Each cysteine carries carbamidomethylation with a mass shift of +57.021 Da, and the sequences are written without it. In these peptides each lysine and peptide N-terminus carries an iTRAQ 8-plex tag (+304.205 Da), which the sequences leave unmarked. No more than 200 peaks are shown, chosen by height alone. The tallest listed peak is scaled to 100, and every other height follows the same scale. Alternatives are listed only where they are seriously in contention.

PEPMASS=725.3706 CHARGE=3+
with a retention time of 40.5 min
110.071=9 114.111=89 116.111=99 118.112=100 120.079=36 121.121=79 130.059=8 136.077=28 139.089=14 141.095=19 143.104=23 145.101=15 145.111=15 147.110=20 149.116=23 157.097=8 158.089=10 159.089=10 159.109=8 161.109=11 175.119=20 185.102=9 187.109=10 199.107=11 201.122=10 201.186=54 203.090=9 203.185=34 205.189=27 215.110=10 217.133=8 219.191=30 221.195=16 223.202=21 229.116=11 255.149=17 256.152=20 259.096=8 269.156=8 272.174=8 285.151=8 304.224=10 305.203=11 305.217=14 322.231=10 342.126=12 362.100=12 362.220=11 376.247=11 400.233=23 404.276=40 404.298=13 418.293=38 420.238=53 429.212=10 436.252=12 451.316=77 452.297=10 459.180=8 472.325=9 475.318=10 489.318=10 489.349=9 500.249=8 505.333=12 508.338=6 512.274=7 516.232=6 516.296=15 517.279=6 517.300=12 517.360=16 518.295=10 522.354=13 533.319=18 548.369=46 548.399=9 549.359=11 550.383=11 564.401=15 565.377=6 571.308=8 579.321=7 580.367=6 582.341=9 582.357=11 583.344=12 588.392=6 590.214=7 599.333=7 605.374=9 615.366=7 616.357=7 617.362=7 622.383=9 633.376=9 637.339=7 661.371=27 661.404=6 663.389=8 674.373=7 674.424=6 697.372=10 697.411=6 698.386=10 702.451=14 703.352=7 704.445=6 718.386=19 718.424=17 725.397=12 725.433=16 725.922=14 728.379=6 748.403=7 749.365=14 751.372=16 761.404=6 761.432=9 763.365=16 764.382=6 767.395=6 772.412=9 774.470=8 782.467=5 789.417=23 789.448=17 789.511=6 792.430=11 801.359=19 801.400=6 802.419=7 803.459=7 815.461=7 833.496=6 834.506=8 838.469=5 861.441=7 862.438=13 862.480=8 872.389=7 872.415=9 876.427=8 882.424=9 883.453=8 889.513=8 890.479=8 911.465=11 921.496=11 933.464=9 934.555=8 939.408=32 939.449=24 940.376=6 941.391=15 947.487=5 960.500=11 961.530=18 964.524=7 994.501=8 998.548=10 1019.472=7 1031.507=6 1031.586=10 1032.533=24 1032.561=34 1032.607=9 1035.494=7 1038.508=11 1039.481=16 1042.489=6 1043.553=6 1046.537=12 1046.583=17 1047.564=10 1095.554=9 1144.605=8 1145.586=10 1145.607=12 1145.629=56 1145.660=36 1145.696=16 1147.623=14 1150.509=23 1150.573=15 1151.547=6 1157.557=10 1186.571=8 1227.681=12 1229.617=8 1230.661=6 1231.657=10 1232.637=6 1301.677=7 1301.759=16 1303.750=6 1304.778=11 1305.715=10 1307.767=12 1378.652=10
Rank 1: DLQGAMDDLDVDMK
Conf.: 90%
Chemical formula: C77[13C]14H152N22[15N]2O32S2; Monoisotopic mass: 2173.0856 Da; Error: +2.0 ppm; Cleavages seen: 12 of 13; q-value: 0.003; Source protein: Utrophin (UTRN, A0ABI7X2K6); Neutral mass: 2173.090 Da; Residues whose order the peaks leave open: M6-D7
What each peak is: 114.111 (reporter ion), 116.111 (reporter ion), 118.112 (reporter ion), 121.121 (reporter ion), 420.238 (b1), 451.316 (y1), 505.333 (a2), 533.319 (b2), 582.357 (y2), 633.376 (a3), 661.371 (b3), 697.372 (y3), 718.386 (b4), 772.412 (b5-NH3), 789.448 (b5), 911.465 (y5), 1035.494 (b7), 1150.509 (b8), 1378.652 (b10)

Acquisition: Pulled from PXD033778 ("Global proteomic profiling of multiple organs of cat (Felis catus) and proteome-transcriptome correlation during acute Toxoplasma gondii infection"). Derived from Felis catus. Conditions of this sample: time: 7 days post-infection. Digestion enzyme: trypsin. Instrument of acquisition: TripleTOF 5600.